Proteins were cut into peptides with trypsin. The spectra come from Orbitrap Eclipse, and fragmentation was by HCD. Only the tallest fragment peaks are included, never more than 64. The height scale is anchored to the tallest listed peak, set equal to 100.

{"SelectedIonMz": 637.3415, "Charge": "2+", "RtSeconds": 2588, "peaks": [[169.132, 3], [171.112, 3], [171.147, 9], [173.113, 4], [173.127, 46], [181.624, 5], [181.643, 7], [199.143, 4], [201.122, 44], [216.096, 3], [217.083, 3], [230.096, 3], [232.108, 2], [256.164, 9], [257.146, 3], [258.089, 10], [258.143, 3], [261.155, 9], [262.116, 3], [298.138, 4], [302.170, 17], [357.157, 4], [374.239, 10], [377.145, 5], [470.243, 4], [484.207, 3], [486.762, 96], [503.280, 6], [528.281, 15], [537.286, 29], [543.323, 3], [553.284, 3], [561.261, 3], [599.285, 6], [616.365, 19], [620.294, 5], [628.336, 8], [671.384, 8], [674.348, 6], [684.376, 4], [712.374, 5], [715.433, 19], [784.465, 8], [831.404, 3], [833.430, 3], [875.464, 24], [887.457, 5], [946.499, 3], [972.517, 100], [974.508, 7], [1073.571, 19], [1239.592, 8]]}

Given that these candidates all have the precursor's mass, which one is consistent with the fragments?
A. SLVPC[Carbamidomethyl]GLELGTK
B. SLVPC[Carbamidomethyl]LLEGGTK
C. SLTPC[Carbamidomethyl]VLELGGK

Pick C, SLTPC[Carbamidomethyl]VLELGGK.

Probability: 0.99
Fragment assignments:
int LG 171.11
a2 173.13
b2 201.12
int PC[Carbamidomethyl]-CO 230.10
int PC[Carbamidomethyl] 258.09
y3 261.16
b3 302.17
int PC[Carbamidomethyl]V 357.16
y4 374.24
int PC[Carbamidomethyl]VL 470.24
y9++ 486.76
y5 503.28
y10-H2O++ 528.28
y10++ 537.29
int PC[Carbamidomethyl]VLE 599.29
y6 616.37
precursor-H2O++ 628.34
y7 715.43
y8 875.46
y9 972.52
y10 1073.57